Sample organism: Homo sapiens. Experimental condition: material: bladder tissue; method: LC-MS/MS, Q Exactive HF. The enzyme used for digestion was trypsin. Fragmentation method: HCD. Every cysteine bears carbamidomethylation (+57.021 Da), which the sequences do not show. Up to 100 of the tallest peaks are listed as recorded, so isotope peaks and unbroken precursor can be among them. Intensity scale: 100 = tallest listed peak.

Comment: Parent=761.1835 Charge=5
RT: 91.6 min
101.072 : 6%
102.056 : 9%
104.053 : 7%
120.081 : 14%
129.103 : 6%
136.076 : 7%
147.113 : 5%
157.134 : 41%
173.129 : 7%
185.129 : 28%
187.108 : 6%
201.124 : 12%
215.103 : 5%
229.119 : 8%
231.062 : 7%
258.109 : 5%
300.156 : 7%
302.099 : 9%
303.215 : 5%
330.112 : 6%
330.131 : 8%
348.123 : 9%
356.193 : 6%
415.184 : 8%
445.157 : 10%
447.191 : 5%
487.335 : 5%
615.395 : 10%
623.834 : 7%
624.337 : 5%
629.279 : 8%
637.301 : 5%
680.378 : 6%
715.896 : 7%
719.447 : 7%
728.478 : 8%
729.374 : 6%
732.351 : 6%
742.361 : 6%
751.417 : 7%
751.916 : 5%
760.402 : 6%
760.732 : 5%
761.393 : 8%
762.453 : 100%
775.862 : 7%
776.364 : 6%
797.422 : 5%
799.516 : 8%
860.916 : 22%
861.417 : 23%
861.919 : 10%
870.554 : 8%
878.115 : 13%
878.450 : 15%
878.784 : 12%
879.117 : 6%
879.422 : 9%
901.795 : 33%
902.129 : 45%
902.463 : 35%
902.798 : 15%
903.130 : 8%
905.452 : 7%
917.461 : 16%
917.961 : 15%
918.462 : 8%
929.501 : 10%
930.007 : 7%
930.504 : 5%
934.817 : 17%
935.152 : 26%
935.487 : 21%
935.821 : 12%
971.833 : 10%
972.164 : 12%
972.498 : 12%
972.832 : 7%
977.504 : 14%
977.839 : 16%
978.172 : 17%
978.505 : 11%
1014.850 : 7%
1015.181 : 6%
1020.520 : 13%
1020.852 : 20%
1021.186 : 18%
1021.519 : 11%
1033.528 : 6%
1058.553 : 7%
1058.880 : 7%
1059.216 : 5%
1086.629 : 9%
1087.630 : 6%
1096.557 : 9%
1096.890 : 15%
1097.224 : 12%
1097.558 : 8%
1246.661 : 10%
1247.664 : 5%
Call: LADDVDLEQVANETHGHVGADLAALCSEAALQAIRK as its M+1 isotope
Confidence: 0.90
Alternatives: -
Calculated mass: 3799.8799 Da
Explained intensity: 64%
Backbone bonds with an ion: 23 of 35
Taxon: Homo sapiens
Observed mass: 3800.881 Da (M+1 peak)
Order not fixed by the main ion series: L1-A2, N12-V18, G19-L22, S27-E28, A33-I34
Identified fragments: immonium Q 101.07, immonium E 102.06, y1-H2O 129.10, y1 147.11, a2 157.13, b2 185.13, int(DV-CO) 187.11, int(DL-CO) 201.12, int(DV) 215.10, int(DL) 229.12, int(DD) 231.06, int(EQ) 258.11, b3 300.16, int(ADD) 302.10, y2 303.22, int(DDV) 330.13, b4 415.18, int(DDVD) 445.16, y4 487.34, y5 615.40, y11++ 623.83, y11++ M+1 624.34, b6 629.28, y12++ 680.38, y13++ 715.90, y6 728.48, b7 742.36, y14++ 751.42, y14++ M+1 751.92, y7 799.52, y8 870.55, y25+++ 878.12, y25+++ M+1 878.45, y25+++ M+2 878.78, y25+++ M+3 879.12, y26+++ 901.80, y26+++ M+1 902.13, y26+++ M+2 902.46, y26+++ M+3 902.80, y18++ 929.50, y18++ M+1 930.01, y18++ M+2 930.50, y27+++ 934.82, y27+++ M+1 935.15, y27+++ M+2 935.49, y27+++ M+3 935.82, y28+++ 977.50, y28+++ M+1 977.84, y28+++ M+2 978.17, y28+++ M+3 978.51, y29+++ 1020.52, y29+++ M+1 1020.85, y29+++ M+2 1021.19, y29+++ M+3 1021.52, y10 1086.63, y10 M+1 1087.63, y31+++ 1096.56, y31+++ M+1 1096.89, y31+++ M+2 1097.22, y31+++ M+3 1097.56, y11 1246.66, y11 M+1 1247.66